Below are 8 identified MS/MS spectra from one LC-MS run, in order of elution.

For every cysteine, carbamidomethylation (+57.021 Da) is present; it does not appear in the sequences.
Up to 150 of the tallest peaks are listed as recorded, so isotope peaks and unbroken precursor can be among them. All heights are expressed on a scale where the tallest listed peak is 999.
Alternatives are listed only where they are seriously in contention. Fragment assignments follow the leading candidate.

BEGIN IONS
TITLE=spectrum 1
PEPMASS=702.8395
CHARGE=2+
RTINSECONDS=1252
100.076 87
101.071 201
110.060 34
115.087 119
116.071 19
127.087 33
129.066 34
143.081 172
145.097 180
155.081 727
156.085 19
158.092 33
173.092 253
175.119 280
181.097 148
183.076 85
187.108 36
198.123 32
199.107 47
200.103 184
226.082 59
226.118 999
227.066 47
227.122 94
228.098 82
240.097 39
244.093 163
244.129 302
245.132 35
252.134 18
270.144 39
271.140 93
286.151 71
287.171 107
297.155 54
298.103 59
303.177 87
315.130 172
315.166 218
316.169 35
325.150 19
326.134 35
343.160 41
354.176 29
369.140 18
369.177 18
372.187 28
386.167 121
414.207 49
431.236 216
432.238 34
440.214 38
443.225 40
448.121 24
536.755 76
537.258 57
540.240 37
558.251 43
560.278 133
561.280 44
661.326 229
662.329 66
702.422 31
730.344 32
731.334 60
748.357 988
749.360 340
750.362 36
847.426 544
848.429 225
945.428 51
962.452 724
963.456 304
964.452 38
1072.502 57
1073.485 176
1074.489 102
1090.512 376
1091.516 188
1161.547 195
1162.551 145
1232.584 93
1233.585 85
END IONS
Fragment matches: b3-H2O at 226.118 | y6 at 748.357 | b2-H2O at 155.081 | y8 at 962.452 | y7 at 847.426 | y9 at 1090.512 | y6 M+1 at 749.360 | y8 M+1 at 963.456 | b3 at 244.129 | y1 at 175.119 | b2 at 173.092 | y5 at 661.326 | y7 M+1 at 848.429 | b4 at 315.166 | y3 at 431.236 | imm(Q) at 101.071 | y10 at 1161.547 | y9 M+1 at 1091.516 | internal-AQ at 200.103 | a2 at 145.097 | y9-NH3 at 1073.485 | internal-AQD at 315.130 | internal-AA at 143.081 | internal-QD at 244.093 | y10 M+1 at 1162.551 | y4 at 560.278 | internal-EQQ at 386.167 | internal-AA-CO at 115.087 | a4 at 287.171 | y9-NH3 M+1 at 1074.489 | b3-H2O M+1 at 227.122 | y11 at 1232.584 | internal-AAQ at 271.140 | y2 at 303.177 | y11 M+1 at 1233.585 | y9-H2O(2+) at 536.755 | y2-NH3 at 286.151 | y5 M+1 at 662.329 | y6-NH3 at 731.334 | y9-H2O(2+) M+1 at 537.258 | y9-H2O at 1072.502 | b4-H2O at 297.155 | y8-NH3 at 945.428 | y3-NH3 at 414.207 | y4 M+1 at 561.280 | b6 at 558.251 | internal-QDV at 343.160 | b5 at 443.225 | y8 M+2 at 964.452 | b6-H2O at 540.240 | y6 M+2 at 750.362 | internal-VS at 187.108 | b3 M+1 at 245.132 | b4 M+1 at 316.169 | y3 M+1 at 432.238 | y1-NH3 at 158.092 | y6-H2O at 730.344 | internal-TAAQ at 372.187 | b2-H2O M+1 at 156.085
Suggested sequence: ATAAQDVSTEQQR
Est. probability: 99%

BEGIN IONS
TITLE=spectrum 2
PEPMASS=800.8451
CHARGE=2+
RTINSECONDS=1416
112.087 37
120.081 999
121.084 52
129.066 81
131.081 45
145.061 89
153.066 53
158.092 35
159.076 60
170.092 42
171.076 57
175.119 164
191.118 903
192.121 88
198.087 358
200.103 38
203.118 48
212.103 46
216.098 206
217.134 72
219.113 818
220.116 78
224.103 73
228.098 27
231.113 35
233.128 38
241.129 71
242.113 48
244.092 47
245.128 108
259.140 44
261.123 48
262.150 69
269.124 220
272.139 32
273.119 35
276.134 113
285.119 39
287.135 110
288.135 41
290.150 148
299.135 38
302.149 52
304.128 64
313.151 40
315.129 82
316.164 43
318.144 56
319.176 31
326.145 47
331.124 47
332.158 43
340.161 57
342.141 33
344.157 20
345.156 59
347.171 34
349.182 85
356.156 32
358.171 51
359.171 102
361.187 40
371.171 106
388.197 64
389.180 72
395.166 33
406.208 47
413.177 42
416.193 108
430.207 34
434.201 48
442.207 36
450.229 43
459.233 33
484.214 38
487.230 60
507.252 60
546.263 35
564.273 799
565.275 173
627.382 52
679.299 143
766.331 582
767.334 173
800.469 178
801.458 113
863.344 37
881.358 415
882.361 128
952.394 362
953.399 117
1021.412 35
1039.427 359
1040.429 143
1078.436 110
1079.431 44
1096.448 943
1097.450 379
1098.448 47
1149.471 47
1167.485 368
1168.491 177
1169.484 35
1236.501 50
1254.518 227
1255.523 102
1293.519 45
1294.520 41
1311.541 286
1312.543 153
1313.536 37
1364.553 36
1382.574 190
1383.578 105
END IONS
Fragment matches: imm(F) at 120.081 | y12 at 1096.448 | a2 at 191.118 | b2 at 219.113 | y6 at 564.273 | y8 at 766.331 | y9 at 881.358 | y12 M+1 at 1097.450 | y13 at 1167.485 | y10 at 952.394 | y11 at 1039.427 | internal-AGS-H2O at 198.087 | y15 at 1311.541 | y14 at 1254.518 | internal-AGS at 216.098 | y16 at 1382.574 | y13 M+1 at 1168.491 | y6 M+1 at 565.275 | y8 M+1 at 767.334 | y1 at 175.119 | y15 M+1 at 1312.543 | b3 at 290.150 | y7 at 679.299 | y11 M+1 at 1040.429 | y9 M+1 at 882.361 | y10 M+1 at 953.399 | internal-FAG at 276.134 | y12-H2O at 1078.436 | internal-AGSA at 287.135 | b5-H2O at 416.193 | y16 M+1 at 1383.578 | y14 M+1 at 1255.523 | internal-GS at 145.061 | a2 M+1 at 192.121 | y3 at 349.182 | internal-AG at 129.066 | b2 M+1 at 220.116 | y2 at 262.150 | y5 at 507.252 | internal-SA at 159.076 | b6-H2O at 487.230 | imm(F) M+1 at 121.084 | y14-H2O at 1236.501 | b5 at 434.201 | y13-H2O at 1149.471 | internal-GSAD at 331.124 | y12 M+2 at 1098.448 | a5 at 406.208 | internal-SA-CO at 131.081 | y15-H2O at 1293.519 | y12-H2O M+1 at 1079.431 | y3-NH3 at 332.158 | y4 at 450.229 | y15-H2O M+1 at 1294.520 | internal-AGSA M+1 at 288.135 | y15 M+2 at 1313.536 | imm(R-NH3) at 112.087 | y9-H2O at 863.344 | y16-H2O at 1364.553 | y11-H2O at 1021.412 | internal-GSAG at 273.119 | y6-H2O at 546.263 | y1-NH3 at 158.092 | b4 at 347.171 | b3-H2O at 272.139 | a4 at 319.176
Suggested sequence: AFAGSAGSADSDGGTSSR
Est. probability: 99%

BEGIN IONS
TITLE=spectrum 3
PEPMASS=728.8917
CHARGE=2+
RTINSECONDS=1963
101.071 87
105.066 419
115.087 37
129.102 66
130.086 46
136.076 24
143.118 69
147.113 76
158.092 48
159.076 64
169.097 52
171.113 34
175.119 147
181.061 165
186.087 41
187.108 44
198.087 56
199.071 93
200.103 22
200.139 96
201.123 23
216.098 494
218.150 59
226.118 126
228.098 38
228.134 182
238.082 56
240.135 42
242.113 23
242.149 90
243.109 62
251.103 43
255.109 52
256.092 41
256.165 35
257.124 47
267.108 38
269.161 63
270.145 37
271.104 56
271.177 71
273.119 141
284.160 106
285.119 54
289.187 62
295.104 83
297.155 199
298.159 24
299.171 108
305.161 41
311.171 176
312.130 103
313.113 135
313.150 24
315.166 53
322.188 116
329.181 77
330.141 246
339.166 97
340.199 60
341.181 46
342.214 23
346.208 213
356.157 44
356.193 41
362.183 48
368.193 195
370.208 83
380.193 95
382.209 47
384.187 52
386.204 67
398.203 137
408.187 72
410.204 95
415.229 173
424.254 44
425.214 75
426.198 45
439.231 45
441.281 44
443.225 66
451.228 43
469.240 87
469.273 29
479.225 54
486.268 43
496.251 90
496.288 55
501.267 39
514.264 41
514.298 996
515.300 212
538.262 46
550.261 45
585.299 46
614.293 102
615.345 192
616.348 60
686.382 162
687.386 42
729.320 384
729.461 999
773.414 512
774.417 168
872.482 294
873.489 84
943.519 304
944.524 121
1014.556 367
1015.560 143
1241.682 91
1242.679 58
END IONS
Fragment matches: y6 at 514.298 | y9 at 773.414 | b2 at 216.098 | y12 at 1014.556 | y11 at 943.519 | y10 at 872.482 | b4 at 330.141 | y4 at 346.208 | y6 M+1 at 515.300 | internal-PAGA at 297.155 | internal-PAGAA at 368.193 | y7 at 615.345 | internal-GGI at 228.134 | a5 at 415.229 | y9 M+1 at 774.417 | y8 at 686.382 | y12 M+1 at 1015.560 | b3 at 273.119 | b4-NH3 at 313.113 | internal-PAG at 226.118 | y11 M+1 at 944.524 | internal-GGIA at 299.171 | b4-H2O at 312.130 | y2-H2O at 200.139 | b2-NH3 at 199.071 | y15 at 1241.682 | b6-H2O at 496.251 | internal-GIA at 242.149 | imm(Q) at 101.071 | y10 M+1 at 873.489 | y4-NH3 at 329.181 | y1 at 147.113 | b5-H2O at 425.214 | y3-H2O at 271.177 | internal-GI-CO at 143.118 | b5 at 443.225 | y1-H2O at 129.102 | internal-SA at 159.076 | internal-QGG at 243.109 | y3 at 289.187 | y7 M+1 at 616.348 | y2 at 218.150 | y15 M+1 at 1242.679 | b2-H2O at 198.087 | b3-H2O at 255.109 | internal-PA at 169.097 | internal-QG-CO at 158.092 | internal-ATPA at 341.181 | b7 at 585.299 | y1-NH3 at 130.086 | b5-NH3 at 426.198 | internal-VS at 187.108 | a6 at 486.268 | y8 M+1 at 687.386 | b6 at 514.264 | internal-QGGI at 356.193 | internal-QG at 186.087 | b3-NH3 at 256.092 | internal-ATP at 270.145 | internal-IAA at 256.165 | internal-GI at 171.113 | internal-PAGA M+1 at 298.159 | y2-NH3 at 201.123 | internal-AGA at 200.103
Suggested sequence: SQGGIAAVSATPAGAAK
Est. probability: 99%

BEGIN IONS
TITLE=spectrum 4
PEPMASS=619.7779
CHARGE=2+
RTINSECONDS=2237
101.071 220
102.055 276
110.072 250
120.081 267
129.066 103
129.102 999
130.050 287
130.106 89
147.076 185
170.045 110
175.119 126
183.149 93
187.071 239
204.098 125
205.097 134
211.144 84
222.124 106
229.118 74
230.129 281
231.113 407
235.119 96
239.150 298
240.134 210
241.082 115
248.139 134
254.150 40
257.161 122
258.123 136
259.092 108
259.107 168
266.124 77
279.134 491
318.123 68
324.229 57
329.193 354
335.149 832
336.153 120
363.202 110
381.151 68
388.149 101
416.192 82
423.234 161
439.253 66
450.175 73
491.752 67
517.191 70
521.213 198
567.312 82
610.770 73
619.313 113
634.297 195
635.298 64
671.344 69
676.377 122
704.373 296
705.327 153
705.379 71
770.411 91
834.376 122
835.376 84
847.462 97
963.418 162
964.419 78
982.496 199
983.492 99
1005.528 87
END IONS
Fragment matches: y2 at 335.149 | imm(E) at 102.055 | imm(F) at 120.081 | a1 at 101.071 | y4 at 521.213 | y5 at 634.297 | b2-NH3 at 259.107 | y8 at 963.418 | y6 at 705.327 | b2-H2O at 258.123 | a2 at 248.139 | y1 at 175.119 | y7 at 834.376 | y2 M+1 at 336.153 | b3-NH3 at 388.149 | y7 M+1 at 835.376 | y8 M+1 at 964.419 | y3 at 450.175 | parent-H2O(2+) at 610.770 | b4-NH3 at 517.191 | y2-NH3 at 318.123 | y5 M+1 at 635.298
Suggested sequence: QFEEALADCR
Est. probability: 99%

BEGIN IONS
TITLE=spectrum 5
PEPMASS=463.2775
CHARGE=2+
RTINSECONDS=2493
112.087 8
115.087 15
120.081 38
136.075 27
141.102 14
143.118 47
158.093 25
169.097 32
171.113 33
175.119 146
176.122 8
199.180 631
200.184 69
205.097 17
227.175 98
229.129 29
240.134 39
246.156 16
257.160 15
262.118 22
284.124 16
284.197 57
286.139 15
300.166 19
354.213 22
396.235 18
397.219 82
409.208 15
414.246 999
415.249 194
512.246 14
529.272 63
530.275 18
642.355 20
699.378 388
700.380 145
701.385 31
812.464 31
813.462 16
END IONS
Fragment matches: y4 at 414.246 | a2 at 199.180 | y7 at 699.378 | y4 M+1 at 415.249 | y1 at 175.119 | y7 M+1 at 700.380 | b2 at 227.175 | y4-NH3 at 397.219 | a2 M+1 at 200.184 | y5 at 529.272 | b3 at 284.197 | internal-IG-CO at 143.118 | internal-PAA at 240.134 | internal-IG at 171.113 | internal-PA at 169.097 | y8 at 812.464 | y7 M+2 at 701.385 | y2-NH3 at 229.129 | y1-NH3 at 158.093 | y6 at 642.355 | y3-NH3 at 300.166 | y4-H2O at 396.235 | y5 M+1 at 530.275 | internal-DPA at 284.124 | y2 at 246.156 | y8 M+1 at 813.462 | internal-GID at 286.139 | internal-PA-CO at 141.102 | y5-NH3 at 512.246 | y1 M+1 at 176.122 | imm(R-NH3) at 112.087
Suggested sequence: LIGIDPAAR
Est. probability: 99%

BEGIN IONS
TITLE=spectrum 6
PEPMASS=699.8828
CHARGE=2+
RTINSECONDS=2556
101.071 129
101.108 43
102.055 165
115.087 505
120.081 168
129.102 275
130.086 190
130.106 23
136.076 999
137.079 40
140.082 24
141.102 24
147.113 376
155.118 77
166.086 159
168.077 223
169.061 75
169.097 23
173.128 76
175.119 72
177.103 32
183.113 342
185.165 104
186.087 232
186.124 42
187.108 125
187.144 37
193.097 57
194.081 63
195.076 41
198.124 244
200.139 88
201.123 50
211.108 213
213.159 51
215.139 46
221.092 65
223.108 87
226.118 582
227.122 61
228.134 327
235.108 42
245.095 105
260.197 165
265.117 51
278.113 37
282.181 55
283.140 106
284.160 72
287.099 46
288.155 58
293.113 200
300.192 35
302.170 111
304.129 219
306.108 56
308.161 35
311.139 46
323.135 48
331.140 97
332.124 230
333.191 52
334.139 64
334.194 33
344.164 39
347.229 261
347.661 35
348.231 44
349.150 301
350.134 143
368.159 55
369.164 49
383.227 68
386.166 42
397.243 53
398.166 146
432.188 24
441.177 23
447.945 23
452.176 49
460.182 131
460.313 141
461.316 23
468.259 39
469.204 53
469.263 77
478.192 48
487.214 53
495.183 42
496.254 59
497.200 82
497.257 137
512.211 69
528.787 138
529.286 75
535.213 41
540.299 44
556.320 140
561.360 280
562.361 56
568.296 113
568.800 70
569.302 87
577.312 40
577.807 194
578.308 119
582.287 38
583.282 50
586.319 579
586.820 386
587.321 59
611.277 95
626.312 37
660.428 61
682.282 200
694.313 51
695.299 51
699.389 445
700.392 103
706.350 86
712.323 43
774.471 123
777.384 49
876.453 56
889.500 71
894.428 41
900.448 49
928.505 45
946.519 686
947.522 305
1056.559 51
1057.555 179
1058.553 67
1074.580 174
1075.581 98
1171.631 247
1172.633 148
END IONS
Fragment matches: y9 at 946.519 | y11(2+) at 586.319 | y11(2+) M+1 at 586.820 | y1 at 147.113 | b2 at 228.134 | y9 M+1 at 947.522 | y5 at 561.360 | y1-H2O at 129.102 | y3 at 347.229 | y11 at 1171.631 | b2-NH3 at 211.108 | y11-NH3(2+) at 577.807 | y1-NH3 at 130.086 | y10-NH3 at 1057.555 | y10 at 1074.580 | y2 at 260.197 | y11 M+1 at 1172.633 | internal-PQGD at 398.166 | y4 at 460.313 | y10-H2O(2+) at 528.787 | imm(Q) at 101.071 | y7 at 774.471 | y11-NH3(2+) M+1 at 578.308 | internal-TLS at 302.170 | internal-PQG at 283.140 | y10 M+1 at 1075.581 | internal-PQGDNV at 611.277 | a2 at 200.139 | y10-H2O(2+) M+1 at 529.286 | internal-TLS-H2O at 284.160 | y8 at 889.500 | internal-PQGDN at 512.211 | y10-NH3 M+1 at 1058.553 | y6 at 660.428 | y11(2+) M+2 at 587.321 | y5 M+1 at 562.361 | y10-H2O at 1056.559 | internal-GDN at 287.099 | y9-H2O at 928.505 | y3 M+1 at 348.231 | imm(K) at 101.108 | internal-GDNV at 386.166 | y11-H2O(2+) at 577.312 | b3-NH3 at 308.161 | y4 M+1 at 461.316 | y1-H2O M+1 at 130.106
Suggested sequence: LNPQGDNVTLSLK
Est. probability: 99%

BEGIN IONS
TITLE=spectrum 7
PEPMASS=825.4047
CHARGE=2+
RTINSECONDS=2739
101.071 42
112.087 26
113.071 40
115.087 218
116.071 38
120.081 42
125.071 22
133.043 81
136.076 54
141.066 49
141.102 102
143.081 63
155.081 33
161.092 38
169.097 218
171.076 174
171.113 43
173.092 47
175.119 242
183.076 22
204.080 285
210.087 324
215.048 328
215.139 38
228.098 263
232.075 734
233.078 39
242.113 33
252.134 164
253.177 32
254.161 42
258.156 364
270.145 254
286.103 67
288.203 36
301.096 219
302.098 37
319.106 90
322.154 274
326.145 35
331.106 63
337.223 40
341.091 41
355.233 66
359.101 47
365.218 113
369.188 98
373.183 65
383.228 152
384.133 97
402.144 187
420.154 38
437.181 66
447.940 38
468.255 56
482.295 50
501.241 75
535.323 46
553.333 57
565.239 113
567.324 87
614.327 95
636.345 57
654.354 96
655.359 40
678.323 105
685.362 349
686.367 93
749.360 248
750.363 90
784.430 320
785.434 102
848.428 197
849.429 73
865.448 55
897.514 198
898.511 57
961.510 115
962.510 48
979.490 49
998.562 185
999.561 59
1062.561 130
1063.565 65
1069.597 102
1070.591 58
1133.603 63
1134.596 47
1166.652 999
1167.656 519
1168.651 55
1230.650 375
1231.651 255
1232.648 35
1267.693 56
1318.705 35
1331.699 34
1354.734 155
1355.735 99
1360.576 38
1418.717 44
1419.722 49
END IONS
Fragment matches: y11-CH4SO at 1166.652 | b2 at 232.075 | y11-CH4SO M+1 at 1167.656 | y11 at 1230.650 | y2-CH4SO at 258.156 | y6-CH4SO at 685.362 | y7-CH4SO at 784.430 | a2 at 204.080 | y2 at 322.154 | y11 M+1 at 1231.651 | internal-TPA at 270.145 | y6 at 749.360 | y1 at 175.119 | b3-H2O at 301.096 | y8-CH4SO at 897.514 | y7 at 848.428 | b4-H2O at 402.144 | y9-CH4SO at 998.562 | internal-TPA-H2O at 252.134 | y13-CH4SO at 1354.734 | internal-PATL at 383.228 | y9 at 1062.561 | y8 at 961.510 | y4 at 565.239 | y5 at 678.323 | y10-CH4SO at 1069.597 | y7-CH4SO M+1 at 785.434 | y13-CH4SO M+1 at 1355.735 | y5-CH4SO at 614.327 | y6-CH4SO M+1 at 686.367 | b3 at 319.106 | y6 M+1 at 750.363 | imm(C(cam)) at 133.043 | y4-CH4SO at 501.241 | y7 M+1 at 849.429 | y3 at 437.181 | y3-CH4SO at 373.183 | y9 M+1 at 1063.565 | y10 at 1133.603 | y9-CH4SO M+1 at 999.561 | y10-CH4SO M+1 at 1070.591 | y8-CH4SO M+1 at 898.511 | internal-PATLVA at 553.333 | y12-CH4SO at 1267.693 | y11-CH4SO M+2 at 1168.651 | internal-PATLV at 482.295 | y13 M+1 at 1419.722 | y8 M+1 at 962.510 | y10 M+1 at 1134.596 | y13 at 1418.717 | imm(Q) at 101.071 | b2 M+1 at 233.078 | b4 at 420.154 | b3-H2O M+1 at 302.098 | y11 M+2 at 1232.648 | y12 at 1331.699 | imm(R-NH3) at 112.087
Suggested sequence: ACSTPATLVALQDM(+15.99)R
Est. probability: 99%

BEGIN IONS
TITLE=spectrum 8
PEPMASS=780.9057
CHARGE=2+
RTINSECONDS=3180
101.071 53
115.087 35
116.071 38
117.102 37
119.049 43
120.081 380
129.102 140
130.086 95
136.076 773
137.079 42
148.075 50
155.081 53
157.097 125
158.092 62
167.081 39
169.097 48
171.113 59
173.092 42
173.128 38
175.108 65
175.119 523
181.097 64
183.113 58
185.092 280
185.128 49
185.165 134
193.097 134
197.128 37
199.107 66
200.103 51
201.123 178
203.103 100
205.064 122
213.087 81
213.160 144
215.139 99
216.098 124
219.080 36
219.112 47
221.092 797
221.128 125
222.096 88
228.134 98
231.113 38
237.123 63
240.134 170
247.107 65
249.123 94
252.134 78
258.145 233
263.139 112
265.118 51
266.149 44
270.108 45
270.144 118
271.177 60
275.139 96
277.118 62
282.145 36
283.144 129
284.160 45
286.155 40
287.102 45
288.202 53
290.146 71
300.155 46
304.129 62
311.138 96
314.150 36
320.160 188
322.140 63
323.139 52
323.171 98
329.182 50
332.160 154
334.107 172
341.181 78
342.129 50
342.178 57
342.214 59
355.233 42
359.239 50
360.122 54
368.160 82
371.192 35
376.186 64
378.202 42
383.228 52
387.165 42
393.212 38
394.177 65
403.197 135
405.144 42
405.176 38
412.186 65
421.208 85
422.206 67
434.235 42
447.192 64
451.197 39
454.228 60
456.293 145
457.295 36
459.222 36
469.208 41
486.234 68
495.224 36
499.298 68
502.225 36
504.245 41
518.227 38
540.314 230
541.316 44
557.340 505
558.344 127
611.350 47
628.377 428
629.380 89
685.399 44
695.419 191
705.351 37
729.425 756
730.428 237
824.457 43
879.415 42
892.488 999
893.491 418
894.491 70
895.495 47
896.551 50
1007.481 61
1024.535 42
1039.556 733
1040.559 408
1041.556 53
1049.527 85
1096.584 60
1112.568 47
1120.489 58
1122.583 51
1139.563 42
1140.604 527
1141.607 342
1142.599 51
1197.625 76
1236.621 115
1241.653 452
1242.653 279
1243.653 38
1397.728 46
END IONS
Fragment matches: y8 at 892.488 | b2 at 221.092 | imm(Y) at 136.076 | y7 at 729.425 | y9 at 1039.556 | y10 at 1140.604 | y1 at 175.119 | y5 at 557.340 | y11 at 1241.653 | y6 at 628.377 | y8 M+1 at 893.491 | y9 M+1 at 1040.559 | imm(F) at 120.081 | y10 M+1 at 1141.607 | internal-TT-H2O at 185.092 | y11 M+1 at 1242.653 | y7 M+1 at 730.428 | internal-GVT at 258.145 | y5-NH3 at 540.314 | b3 at 320.160 | internal-VT at 201.123 | internal-GVT-H2O at 240.134 | internal-GV-CO at 129.102 | b4-H2O at 403.197 | a2 at 193.097 | internal-FY-CO at 283.144 | y5 M+1 at 558.344 | internal-TF-CO at 221.128 | internal-GV at 157.097 | internal-TAP at 270.144 | internal-TT at 203.103 | internal-FY at 311.138 | internal-TF at 249.123 | y6 M+1 at 629.380 | b2 M+1 at 222.096 | b4 at 421.208 | internal-APTA at 341.181 | internal-TAP-H2O at 252.134 | y8 M+2 at 894.491 | internal-PT at 199.107 | internal-YT-H2O at 247.107 | internal-TFY at 412.186 | internal-TFY-H2O at 394.177 | internal-TT-CO at 175.108 | internal-PT-H2O at 181.097 | internal-YT-CO at 237.123 | y1-NH3 at 158.092 | y2-NH3 at 271.177 | y3-NH3 at 342.214 | internal-PT-CO at 171.113 | internal-VT-H2O at 183.113 | y2 at 288.202 | y9 M+2 at 1041.556 | internal-TA-H2O at 155.081 | internal-PTAI at 383.228 | internal-YT at 265.118 | y10-H2O at 1122.583 | y3 at 359.239 | internal-AI at 185.128 | internal-AP at 169.097 | y6-NH3 at 611.350 | y8 M+3 at 895.495 | y5-NH3 M+1 at 541.316 | imm(Y) M+1 at 137.079 | internal-TA at 173.092 | b5-H2O at 504.245 | a4 at 393.212 | internal-VT-CO at 173.128 | internal-TF-H2O at 231.113 | y11 M+2 at 1243.653 | internal-TAPT at 371.192
Suggested sequence: YGVTTFYTAPTAIR
Est. probability: 99%

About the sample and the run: Sample from Synechococcus elongatus PCC 7942 = FACHB-805. The study examines how thylakoid membranes and photosynthetic complexes are formed in the cyanobacterium Synechococcus elongatus PCC 7942. Thylakoid biogenesis was modulated by light: cultures were grown 14 days under growth light or high light, then the high-light culture was moved to low light for 5 days. Thylakoid membrane proteomes were compared across these stages by label-free quantification. Recorded for this sample: strain: PCC 7942; material: isolated thylakoid membranes; genotype: wild type; medium: BG11; treatment: growth light (40 µmol photons m-2 s-1); time: 14 days. Enzymatic digestion was performed using trypsin. Instrument for these spectra: Q Exactive.